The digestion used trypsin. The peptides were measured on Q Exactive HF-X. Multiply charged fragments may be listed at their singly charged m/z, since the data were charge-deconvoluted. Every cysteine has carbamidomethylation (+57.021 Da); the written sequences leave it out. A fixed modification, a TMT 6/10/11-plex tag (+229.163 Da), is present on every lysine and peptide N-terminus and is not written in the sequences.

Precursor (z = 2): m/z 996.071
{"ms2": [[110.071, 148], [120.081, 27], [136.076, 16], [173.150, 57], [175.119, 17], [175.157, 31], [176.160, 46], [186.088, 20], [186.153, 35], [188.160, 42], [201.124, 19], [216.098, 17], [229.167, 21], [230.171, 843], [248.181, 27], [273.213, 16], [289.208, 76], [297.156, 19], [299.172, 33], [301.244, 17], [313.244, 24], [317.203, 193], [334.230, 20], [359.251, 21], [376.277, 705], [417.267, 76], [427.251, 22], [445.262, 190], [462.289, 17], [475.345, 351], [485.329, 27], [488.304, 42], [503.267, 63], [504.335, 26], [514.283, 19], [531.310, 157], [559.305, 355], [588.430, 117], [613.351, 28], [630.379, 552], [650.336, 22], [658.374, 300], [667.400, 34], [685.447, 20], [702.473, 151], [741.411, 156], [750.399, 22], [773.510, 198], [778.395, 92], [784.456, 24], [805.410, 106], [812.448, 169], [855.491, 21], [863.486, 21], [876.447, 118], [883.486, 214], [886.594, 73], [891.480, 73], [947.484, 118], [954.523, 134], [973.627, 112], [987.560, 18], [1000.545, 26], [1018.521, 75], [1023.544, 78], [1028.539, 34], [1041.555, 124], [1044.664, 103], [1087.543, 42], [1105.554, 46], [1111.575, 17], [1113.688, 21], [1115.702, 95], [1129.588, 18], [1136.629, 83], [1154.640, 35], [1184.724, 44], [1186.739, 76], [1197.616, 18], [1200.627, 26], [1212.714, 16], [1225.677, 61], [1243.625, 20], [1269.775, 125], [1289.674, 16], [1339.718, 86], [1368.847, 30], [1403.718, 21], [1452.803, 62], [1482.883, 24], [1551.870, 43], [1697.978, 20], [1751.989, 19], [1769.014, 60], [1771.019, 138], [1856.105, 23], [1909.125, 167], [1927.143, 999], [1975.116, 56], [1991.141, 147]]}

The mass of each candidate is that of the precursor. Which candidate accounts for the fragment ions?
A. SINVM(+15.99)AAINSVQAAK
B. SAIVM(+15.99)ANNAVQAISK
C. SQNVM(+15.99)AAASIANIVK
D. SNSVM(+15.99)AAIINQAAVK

Answer: C
Matched b and y fragment ions: 2 for A, 2 for B, 21 for C and 3 for D.

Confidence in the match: 0.99
Assigned peaks: 376.277 = y(1) +K, 475.345 = y(2) +V, 588.430 = y(3) +I, 702.473 = y(4) +N, 773.510 = y(5) +A, 886.594 = y(6) +I, 973.627 = y(7) +S, 1044.664 = y(8) +A, 1115.702 = y(9) +A, 1186.739 = y(10) +A, 317.203 = b(1) +S, 445.262 = b(2) +Q, 559.305 = b(3) +N, 658.374 = b(4) +V, 805.410 = b(5) +M(+15.99), 876.447 = b(6) +A, 947.484 = b(7) +A, 1018.521 = b(8) +A, 1105.554 = b(9) +S, 1289.674 = b(11) +IA, 1403.718 = b(12) +N, 359.251 = y(1)-NH3, 685.447 = y(4)-NH3, 1269.775 = y(11)-CH4SO, 1368.847 = y(12)-CH4SO, 1482.883 = y(13)-CH4SO, 427.251 = b(2)-H2O, 741.411 = b(5)-CH4SO, 812.448 = b(6)-CH4SO, 883.486 = b(7)-CH4SO, 954.523 = b(8)-CH4SO, 1041.555 = b(9)-CH4SO, 1087.543 = b(9)-H2O, 1154.640 = b(10)-CH4SO, 1200.627 = b(10)-H2O, 1225.677 = b(11)-CH4SO, 1339.718 = b(12)-CH4SO, 1452.803 = b(13)-CH4SO, 1551.870 = b(14)-CH4SO, 289.208 = a(1), 417.267 = a(2), 531.310 = a(3), 630.379 = a(4), 987.560 = precursor-NH3++, 1991.141 = precursor, 186.088 = internal AN, 201.124 = internal SI, 299.172 = internal IAN, 230.171 = intact tag